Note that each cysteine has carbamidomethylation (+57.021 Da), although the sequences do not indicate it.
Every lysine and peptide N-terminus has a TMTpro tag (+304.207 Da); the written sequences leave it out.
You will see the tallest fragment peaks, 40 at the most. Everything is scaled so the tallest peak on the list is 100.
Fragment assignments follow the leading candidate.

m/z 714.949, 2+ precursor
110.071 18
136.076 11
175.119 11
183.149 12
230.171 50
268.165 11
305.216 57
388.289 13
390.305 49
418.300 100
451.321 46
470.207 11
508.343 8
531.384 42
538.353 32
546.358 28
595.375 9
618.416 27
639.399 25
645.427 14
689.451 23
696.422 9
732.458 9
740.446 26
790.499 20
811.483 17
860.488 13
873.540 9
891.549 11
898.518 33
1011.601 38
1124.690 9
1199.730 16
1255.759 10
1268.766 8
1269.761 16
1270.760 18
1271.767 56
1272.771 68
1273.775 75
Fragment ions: 451.32 y1 +K, 538.35 y2 +S, 639.40 y3 +T, 740.45 y4 +T, 811.48 y5 +A, 898.52 y6 +S, 1011.60 y7 +L, 418.30 b1 +I, 531.38 b2 +L, 618.42 b3 +S, 689.45 b4 +A, 790.50 b5 +T, 891.55 b6 +T, 873.54 b6-H2O, 390.31 a1, 305.22 cleaved tag
Peptide candidates:
#1 ILSATTSK [almost certain]
Mods: only the fixed ones | Formula: C51[13C]14H115N11[15N]4O19 | Calculated monoisotopic mass: 1427.8845 Da | Backbone bonds with an ion: 7 of 7 | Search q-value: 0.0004 | Species: Homo sapiens | Precursor neutral mass: 1427.883 Da | Residues the ladder does not order: none

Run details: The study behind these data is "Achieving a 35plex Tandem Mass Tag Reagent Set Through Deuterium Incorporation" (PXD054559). The sample material stems from Homo sapiens. Proteins were cut into peptides with trypsin. The spectra were recorded with HCD fragmentation.